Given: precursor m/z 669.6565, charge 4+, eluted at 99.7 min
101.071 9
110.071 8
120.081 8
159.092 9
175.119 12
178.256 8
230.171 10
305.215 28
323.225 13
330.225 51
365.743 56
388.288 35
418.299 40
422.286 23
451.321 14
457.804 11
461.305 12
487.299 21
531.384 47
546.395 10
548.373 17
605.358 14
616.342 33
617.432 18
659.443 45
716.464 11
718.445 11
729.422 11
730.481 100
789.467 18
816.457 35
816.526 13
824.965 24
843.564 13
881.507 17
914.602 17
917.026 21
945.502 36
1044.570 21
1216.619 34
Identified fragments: y1 +R at 175.119, y4 +AIQ at 487.299, y5 +E at 616.342, y6 +I at 729.422, y7 +S at 816.457, y8 +E at 945.502, y9 +V at 1044.570, y11 +GD at 1216.619, y12++ +K[TMTpro] at 824.965, y13++ +L at 881.507, y14++ +A at 917.026, b1 +[TMTpro]-L at 418.299, b2 +I at 531.384, b3 +Q at 659.443, b4 +A at 730.481, b5 +L at 843.564, b6 +A at 914.602, b10++ at 816.526, internal LK[TMTpro] at 546.395, internal K[TMTpro]GD at 605.358, internal ALK[TMTpro] at 617.432, internal LK[TMTpro]GD at 718.445, imm(Q) at 101.071, whole tag at 305.215
Ranked matches:
1. [TMTpro]-LIQALALK[TMTpro]GDVESIEAIQR, probability 0.99
Chemical formula: C107[13C]14H209N27[15N]4O35
Calculated monoisotopic mass: 2674.5878 Da
Precursor mass error: +3.4 ppm
Bond coverage: 15 of 18
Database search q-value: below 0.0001
Source protein: Leucine-rich PPR motif-containing protein, mitochondrial (Lrpprc, Q6PB66)
Residues: 1144-1162
Species: Mus musculus
Measured neutral mass: 2674.597 Da

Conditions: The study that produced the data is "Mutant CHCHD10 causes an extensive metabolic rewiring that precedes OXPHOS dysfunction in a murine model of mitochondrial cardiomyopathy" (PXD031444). Organism of origin: Mus musculus. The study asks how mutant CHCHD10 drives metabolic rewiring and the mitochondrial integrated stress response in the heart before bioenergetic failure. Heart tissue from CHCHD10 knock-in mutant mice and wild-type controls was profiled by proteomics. Sample conditions: material: heart. The digestion used trypsin. Peptides were fragmented with HCD and the spectra were recorded on Orbitrap Fusion Lumos.